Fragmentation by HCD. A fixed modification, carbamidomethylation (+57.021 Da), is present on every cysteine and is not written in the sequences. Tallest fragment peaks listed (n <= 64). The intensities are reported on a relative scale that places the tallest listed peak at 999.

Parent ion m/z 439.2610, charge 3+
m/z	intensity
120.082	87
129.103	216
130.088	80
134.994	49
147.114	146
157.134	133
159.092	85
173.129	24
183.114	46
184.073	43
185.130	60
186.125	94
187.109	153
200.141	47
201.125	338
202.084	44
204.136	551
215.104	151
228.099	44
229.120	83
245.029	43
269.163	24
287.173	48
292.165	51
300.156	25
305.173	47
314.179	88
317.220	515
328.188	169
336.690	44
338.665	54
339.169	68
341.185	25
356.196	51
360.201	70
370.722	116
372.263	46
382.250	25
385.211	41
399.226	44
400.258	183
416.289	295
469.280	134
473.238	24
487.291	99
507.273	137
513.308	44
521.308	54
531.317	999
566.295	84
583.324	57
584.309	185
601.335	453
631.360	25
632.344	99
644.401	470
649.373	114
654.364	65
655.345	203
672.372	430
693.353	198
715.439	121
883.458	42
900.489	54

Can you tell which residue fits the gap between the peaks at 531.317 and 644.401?
The difference is 113.084, which corresponds to leucine or isoleucine (L/I), residue mass 113.084.

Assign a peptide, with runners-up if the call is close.
KASLSNALDVLGK
Certainty: very high, 99%
Could also be: nothing close

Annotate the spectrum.
147.114 y1; 204.136 y2; 317.220 y3; 416.289 y4; 531.317 y5; 644.401 y6; 715.439 y7; 200.141 b2; 287.173 b3; 400.258 b4; 487.291 b5; 601.335 b6; 672.372 b7; 336.690 b7++; 900.489 b9; 129.103 y1-H2O; 130.088 y1-NH3; 186.125 y2-H2O; 187.109 y2-NH3; 513.308 y5-H2O; 183.114 b2-NH3; 269.163 b3-H2O; 382.250 b4-H2O; 469.280 b5-H2O; 583.324 b6-H2O; 584.309 b6-NH3; 292.165 b6-H2O++; 654.364 b7-H2O; 655.345 b7-NH3; 883.458 b9-NH3; 372.263 a4; 157.134 int. AL-CO; 173.129 int. SL-CO; 184.073 int. SN-H2O; 185.130 int. AL; 201.125 int. SL; 202.084 int. SN; 215.104 int. DV; 229.120 int. LD; 300.156 int. ALD; 328.188 int. LDV; 385.211 int. DVLG; 399.226 int. ALDV

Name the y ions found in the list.
y1, y2, y3, y4, y5, y6 and y7.

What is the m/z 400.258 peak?
Ion b4 is the peak at m/z 400.258: the first 4 residues (KASL), charge 1+.

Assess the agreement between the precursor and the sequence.
Using the theoretical m/z of 439.2575, one obtains an error of +7.9 ppm.

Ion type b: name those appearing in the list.
b2, b3, b4, b5, b6, b7 and b9.